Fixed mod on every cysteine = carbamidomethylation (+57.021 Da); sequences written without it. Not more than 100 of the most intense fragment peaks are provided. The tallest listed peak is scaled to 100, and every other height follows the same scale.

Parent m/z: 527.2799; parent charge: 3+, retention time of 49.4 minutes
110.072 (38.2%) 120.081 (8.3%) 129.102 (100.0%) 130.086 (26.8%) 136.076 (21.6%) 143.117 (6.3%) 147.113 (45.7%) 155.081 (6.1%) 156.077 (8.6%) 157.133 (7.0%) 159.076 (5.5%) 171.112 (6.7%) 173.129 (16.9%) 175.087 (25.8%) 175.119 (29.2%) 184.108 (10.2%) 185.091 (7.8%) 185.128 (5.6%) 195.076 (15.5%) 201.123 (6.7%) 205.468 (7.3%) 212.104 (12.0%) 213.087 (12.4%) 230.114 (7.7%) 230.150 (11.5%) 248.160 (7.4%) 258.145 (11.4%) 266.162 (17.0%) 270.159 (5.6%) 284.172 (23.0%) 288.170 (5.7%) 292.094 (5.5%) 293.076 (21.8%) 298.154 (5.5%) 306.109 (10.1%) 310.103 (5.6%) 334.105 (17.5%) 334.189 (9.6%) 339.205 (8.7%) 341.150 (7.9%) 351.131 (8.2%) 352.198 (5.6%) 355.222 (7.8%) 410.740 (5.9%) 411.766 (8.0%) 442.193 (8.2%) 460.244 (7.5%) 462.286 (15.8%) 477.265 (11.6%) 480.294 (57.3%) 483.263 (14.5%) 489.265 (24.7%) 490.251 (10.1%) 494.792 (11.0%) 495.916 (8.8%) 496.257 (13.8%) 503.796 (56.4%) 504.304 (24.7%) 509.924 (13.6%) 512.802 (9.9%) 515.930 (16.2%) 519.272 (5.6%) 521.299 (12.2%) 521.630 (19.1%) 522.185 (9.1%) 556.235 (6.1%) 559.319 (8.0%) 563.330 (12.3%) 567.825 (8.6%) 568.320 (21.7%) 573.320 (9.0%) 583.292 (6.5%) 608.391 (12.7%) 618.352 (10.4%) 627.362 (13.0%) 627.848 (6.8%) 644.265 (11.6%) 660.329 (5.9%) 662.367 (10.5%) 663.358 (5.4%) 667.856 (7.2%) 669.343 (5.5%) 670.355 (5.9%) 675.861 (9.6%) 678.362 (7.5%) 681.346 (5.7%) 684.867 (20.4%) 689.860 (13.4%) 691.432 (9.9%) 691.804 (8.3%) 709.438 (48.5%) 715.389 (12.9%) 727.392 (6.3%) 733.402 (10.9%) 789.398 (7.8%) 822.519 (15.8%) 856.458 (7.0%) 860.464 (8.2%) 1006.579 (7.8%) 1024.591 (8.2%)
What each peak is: 147.113 (y_1); 284.172 (y_2); 480.294 (y_4); 608.391 (y_5); 709.438 (y_6); 355.222 (y_6 2+); 822.519 (y_7); 411.766 (y_7 2+); 1024.591 (y_8); 512.802 (y_8 2+); 627.362 (y_10 2+); 684.867 (y_11 2+); 733.402 (y_12 2+); 489.265 (y_12 3+); 212.104 (b_2); 556.235 (b_5); 129.102 (y_1-H2O); 130.086 (y_1-NH3); 266.162 (y_2-H2O); 462.286 (y_4-H2O); 691.432 (y_6-H2O); 1006.579 (y_8-H2O); 503.796 (y_8-H2O 2+); 567.825 (y_9-H2O 2+); 568.320 (y_9-NH3 2+); 618.352 (y_10-H2O 2+); 675.861 (y_11-H2O 2+); 195.076 (b_2-NH3); 310.103 (b_3-NH3); 184.108 (a_2); 334.189 (internal PVH); 442.193 (internal PDTQ); 644.265 (internal PDTQW[+15.9949]); 110.072 (imm. H)
First choice: NPDTQW[+15.9949]ITKPVHK (prob. 90%)
Modifications: oxidation on W6
Mass error: +1.5 ppm
Explained intensity: 52%
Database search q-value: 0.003
Species: Homo sapiens
Neutral mass: 1578.818 Da
Order not shown by the fragments: T4-Q5, P10-V11

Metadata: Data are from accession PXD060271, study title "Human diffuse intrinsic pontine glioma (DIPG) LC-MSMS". The sample was prepared from Homo sapiens. Digestion protease: trypsin. Mass spectrometer: Q Exactive HF. Fragmentation method: HCD.